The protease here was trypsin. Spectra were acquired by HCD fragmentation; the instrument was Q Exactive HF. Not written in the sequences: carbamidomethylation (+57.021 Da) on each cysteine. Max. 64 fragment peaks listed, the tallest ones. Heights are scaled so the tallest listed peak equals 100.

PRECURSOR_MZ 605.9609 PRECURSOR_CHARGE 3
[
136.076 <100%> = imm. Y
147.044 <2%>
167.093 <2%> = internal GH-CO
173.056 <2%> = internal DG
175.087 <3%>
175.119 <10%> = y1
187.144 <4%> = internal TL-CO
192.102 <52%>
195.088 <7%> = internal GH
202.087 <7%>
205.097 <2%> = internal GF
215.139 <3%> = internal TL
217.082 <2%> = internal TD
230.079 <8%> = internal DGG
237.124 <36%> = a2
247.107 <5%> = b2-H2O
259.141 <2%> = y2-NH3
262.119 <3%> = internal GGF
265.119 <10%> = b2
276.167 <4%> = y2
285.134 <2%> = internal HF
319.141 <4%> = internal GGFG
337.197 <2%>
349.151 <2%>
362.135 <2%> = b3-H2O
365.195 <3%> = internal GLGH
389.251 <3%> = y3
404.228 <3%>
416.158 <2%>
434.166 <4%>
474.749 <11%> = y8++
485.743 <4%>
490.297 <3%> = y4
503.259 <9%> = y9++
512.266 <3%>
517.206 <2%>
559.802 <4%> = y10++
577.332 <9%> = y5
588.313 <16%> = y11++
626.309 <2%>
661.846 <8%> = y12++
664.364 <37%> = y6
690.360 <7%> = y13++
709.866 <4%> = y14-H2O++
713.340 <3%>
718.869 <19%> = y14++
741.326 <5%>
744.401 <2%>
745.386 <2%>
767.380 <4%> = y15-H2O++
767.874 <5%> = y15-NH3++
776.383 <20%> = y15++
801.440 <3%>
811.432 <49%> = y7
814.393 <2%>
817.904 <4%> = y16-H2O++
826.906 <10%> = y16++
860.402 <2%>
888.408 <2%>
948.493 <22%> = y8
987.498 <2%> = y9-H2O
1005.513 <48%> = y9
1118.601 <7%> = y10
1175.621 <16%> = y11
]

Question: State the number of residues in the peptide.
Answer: Residue count: 17.

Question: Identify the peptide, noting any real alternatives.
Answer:
  YTDGGFGLGHFSSTLTR	99%

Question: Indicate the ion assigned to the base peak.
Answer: The ion imm. Y accounts for m/z 136.076: the immonium ion of tyrosine.

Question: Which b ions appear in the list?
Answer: b2.